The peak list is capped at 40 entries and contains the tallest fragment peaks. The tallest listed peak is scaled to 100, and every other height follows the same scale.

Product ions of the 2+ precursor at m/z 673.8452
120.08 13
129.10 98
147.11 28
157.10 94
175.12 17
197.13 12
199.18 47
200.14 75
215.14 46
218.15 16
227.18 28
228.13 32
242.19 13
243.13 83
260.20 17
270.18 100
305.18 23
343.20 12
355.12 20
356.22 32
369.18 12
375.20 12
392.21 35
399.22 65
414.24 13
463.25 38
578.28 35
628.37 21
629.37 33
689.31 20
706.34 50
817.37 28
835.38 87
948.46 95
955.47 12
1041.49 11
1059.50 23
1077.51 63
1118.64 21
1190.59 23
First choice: [+43.0058]-LLELEQDASSAK, probability 0.99
Mods: carbamylation on the N-terminus
Elemental formula: C56H95N15O23
Precursor error: +2.5 ppm
Share of listed intensity explained: 79%
From protein: Wings apart-like protein homolog (WAPL, Q7Z5K2)
Residues: 747-758
Taxon: Homo sapiens
Observed mass: 1345.676 Da
Stretches of unproven order: none
Assignments: 147.11 is y1, 218.15 is y2, 305.18 is y3, 392.21 is y4, 463.25 is y5, 578.28 is y6, 706.34 is y7, 835.38 is y8, 948.46 is y9, 1077.51 is y10, 1190.59 is y11, 157.10 is b1, 270.18 is b2, 399.22 is b3, 955.47 is b8, 200.14 is y2-H2O, 689.31 is y7-NH3, 817.37 is y8-H2O, 1059.50 is y10-H2O, 129.10 is a1, 242.19 is a2, 215.14 is internal LE-CO, 243.13 is internal LE, 356.22 is internal LEL

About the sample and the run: Organism of origin: Homo sapiens. Conditions of this sample: clinical group: histologically normal; time: adult; material: CD4+ T cells; extract: basic reversed-phase peptide fractionation; method: basic reversed-phase fractionation, LTQ Orbitrap Elite; fraction: 14. Enzyme used for proteolysis: trypsin. Fragmentation used: HCD.